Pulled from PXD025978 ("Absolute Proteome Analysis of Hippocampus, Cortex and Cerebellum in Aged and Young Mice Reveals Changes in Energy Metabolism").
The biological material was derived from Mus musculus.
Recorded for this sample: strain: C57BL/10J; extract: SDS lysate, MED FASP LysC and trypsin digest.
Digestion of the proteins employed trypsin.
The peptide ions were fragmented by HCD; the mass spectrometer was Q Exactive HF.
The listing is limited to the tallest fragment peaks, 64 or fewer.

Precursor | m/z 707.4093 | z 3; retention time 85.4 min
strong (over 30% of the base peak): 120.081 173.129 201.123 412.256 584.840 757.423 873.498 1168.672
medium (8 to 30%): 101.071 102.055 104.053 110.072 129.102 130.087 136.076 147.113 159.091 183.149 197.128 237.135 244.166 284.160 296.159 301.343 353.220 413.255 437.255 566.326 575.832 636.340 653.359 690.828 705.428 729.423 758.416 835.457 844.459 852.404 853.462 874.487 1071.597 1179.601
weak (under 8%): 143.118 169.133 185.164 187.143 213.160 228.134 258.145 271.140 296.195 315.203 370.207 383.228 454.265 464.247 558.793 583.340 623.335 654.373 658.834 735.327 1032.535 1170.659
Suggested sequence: TVSPVVAQAVPPTPAPPVPPAK 90%
Modified residues: none | Elemental formula: C99H162N24O27 | Calculated mass: 2119.2041 Da | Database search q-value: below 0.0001 | Organism: Mus musculus | Observed mass: 2119.206 Da | Order not fixed by the main ion series: T1-V2, S3-V6, Q8-V10, P11-A15, P16-V18, P20-A21
Fragment matches:
| m/z | ion |
|---|---|
| 101.071 | immonium Q |
| 129.102 | y1-H2O |
| 130.087 | y1-NH3 |
| 147.113 | y1 |
| 169.133 | internal PV-CO |
| 173.129 | a2 |
| 197.128 | internal PV |
| 201.123 | b2 |
| 271.140 | internal AQA |
| 284.160 | internal VSP |
| 296.159 | internal PPT |
| 296.195 | internal PVV |
| 315.203 | y3 |
| 353.220 | y7²⁺ |
| 370.207 | internal VAQA |
| 383.228 | internal VSPV |
| 412.256 | y4 |
| 464.247 | internal PPTPA |
| 566.326 | internal PVVAQA |
| 575.832 | y12-H2O²⁺ |
| 583.340 | b6 |
| 584.840 | y12²⁺ |
| 654.373 | b7 |
| 705.428 | y7 |
| 835.457 | b9-H2O |
| 1168.672 | y12 |